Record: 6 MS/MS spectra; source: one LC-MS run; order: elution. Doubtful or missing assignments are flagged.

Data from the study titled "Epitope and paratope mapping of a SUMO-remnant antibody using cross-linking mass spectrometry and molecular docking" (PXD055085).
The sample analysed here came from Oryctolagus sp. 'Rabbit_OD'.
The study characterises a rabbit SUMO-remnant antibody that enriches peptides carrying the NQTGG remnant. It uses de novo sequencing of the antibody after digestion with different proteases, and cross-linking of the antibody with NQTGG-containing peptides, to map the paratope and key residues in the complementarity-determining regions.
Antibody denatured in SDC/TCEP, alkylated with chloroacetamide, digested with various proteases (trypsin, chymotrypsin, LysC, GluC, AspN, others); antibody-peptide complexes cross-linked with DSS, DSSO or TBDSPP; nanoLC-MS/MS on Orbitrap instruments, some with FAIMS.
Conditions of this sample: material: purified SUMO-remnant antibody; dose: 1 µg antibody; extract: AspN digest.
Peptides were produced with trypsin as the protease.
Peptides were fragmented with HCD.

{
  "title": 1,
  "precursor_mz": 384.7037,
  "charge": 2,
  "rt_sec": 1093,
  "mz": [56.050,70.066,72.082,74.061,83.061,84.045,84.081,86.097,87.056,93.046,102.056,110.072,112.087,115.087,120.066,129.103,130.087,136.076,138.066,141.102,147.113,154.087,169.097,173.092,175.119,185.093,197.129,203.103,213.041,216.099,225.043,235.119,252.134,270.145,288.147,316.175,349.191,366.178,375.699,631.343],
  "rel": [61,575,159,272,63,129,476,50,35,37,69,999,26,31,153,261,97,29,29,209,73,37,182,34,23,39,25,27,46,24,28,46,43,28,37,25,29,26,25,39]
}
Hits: no confident match

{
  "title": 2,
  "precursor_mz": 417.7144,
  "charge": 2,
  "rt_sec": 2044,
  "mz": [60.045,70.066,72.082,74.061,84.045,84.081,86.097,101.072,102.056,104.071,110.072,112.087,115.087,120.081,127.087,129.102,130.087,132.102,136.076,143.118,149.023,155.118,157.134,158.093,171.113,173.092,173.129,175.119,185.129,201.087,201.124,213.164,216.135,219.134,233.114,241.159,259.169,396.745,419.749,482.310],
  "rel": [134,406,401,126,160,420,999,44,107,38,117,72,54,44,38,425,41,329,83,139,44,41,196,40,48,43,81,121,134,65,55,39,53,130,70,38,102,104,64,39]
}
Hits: none found

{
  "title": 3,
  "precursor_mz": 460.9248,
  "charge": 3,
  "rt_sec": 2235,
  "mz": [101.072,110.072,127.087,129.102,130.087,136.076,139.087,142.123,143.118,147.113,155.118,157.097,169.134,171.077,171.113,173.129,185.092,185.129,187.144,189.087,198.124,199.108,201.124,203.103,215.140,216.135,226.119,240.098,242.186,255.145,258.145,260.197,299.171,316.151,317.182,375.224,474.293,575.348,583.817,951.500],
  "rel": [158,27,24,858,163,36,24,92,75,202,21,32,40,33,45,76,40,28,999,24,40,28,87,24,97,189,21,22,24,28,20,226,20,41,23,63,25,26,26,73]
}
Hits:
1. TISKTSSTTVDLK (prob. 85%)
2. STISKTSTTVDLK (prob. 10%)
Another sequence also explains some of the peaks.
Cleavage: one end was not made by the enzyme; Order not fixed by the main ion series: T1-I2, S3-K4, T5-T9
Matched peaks, taking the likeliest candidate: 129.102 -> y1-H2O, 130.087 -> y1-NH3, 147.113 -> y1, 171.077 -> int TS-H2O, 173.129 -> int IS-CO, 185.092 -> int TT-H2O, 187.144 -> a2, 189.087 -> int TS, 198.124 -> int SK-H2O, 201.124 -> int IS, 203.103 -> int TT, 215.140 -> b2, 216.135 -> int SK, 242.186 -> y2-H2O, 260.197 -> y2, 299.171 -> int SKT-H2O, 316.151 -> int TVD, 317.182 -> int SKT, 375.224 -> y3, 474.293 -> y4, 583.817 -> y11++, 951.500 -> y9

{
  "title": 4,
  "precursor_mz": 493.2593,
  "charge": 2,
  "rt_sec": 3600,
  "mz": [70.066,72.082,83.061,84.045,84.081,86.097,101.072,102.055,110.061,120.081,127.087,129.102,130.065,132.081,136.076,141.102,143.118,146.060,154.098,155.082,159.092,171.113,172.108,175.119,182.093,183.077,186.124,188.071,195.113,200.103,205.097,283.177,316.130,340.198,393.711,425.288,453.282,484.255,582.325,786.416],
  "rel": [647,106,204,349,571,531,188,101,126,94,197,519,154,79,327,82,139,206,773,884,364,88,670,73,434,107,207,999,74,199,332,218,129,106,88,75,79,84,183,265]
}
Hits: unidentified

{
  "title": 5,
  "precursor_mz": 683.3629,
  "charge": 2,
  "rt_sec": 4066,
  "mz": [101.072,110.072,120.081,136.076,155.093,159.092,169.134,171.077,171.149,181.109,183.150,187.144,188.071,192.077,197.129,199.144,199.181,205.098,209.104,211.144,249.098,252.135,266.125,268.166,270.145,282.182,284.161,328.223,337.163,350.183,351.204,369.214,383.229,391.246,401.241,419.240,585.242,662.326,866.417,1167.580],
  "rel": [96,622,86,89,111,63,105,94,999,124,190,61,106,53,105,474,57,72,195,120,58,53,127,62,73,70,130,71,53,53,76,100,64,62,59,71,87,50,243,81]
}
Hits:
1. VVSTLPIAHQDW (prob. 75%)
Matched peaks: 101.072 -> imm. Q, 110.072 -> imm. H, 159.092 -> imm. W, 171.149 -> a2, 181.109 -> int AH-CO, 183.150 -> int LP-CO, 199.144 -> b2, 205.098 -> y1, 209.104 -> int AH, 211.144 -> int LP, 266.125 -> int HQ, 268.166 -> b3-H2O, 282.182 -> int PIA, 337.163 -> int AHQ, 369.214 -> b4-H2O, 401.241 -> int VSTL, 419.240 -> int PIAH, 585.242 -> y4, 662.326 -> int PIAHQD, 866.417 -> y7, 1167.580 -> y10

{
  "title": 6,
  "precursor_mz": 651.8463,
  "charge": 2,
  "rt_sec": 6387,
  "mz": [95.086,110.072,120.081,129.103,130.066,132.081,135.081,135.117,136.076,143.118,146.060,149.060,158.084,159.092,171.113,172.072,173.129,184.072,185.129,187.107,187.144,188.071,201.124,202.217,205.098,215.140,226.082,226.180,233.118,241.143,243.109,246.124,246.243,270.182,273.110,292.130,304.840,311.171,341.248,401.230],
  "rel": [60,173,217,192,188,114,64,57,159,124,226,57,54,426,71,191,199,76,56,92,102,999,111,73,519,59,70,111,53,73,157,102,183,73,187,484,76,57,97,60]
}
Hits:
1. NGAWTLVGIVSW (prob. 55%)
Matched peaks: 159.092 -> imm. W, 172.072 -> b2, 205.098 -> y1, 226.082 -> b3-NH3, 243.109 -> b3, 270.182 -> int LVG, 292.130 -> y2